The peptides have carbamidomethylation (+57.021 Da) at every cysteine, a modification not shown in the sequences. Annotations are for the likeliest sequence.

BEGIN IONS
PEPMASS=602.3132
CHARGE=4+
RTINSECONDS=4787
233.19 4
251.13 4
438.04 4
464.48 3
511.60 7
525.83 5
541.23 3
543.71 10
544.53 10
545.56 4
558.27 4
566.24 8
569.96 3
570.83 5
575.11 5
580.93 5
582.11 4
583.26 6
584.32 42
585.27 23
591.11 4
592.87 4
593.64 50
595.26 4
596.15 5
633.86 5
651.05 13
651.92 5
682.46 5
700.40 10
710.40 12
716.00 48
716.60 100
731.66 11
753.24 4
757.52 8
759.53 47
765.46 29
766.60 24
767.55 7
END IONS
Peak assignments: -
Putative peptide: unknown
Neutral mass: 2405.224 Da

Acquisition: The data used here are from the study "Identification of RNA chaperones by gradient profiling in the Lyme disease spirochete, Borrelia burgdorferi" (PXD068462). The sample was taken from Borreliella burgdorferi. Sample details: run type: fraction series; strain: B31-5A4; material: cell lysate; medium: BSK-II medium; extract: glycerol gradient 10-40% fraction; fraction: fraction 5. Digestion enzyme: trypsin. Acquisition: CID on LTQ Orbitrap Velos. Fragment m/z values are accurate only to about 0.5.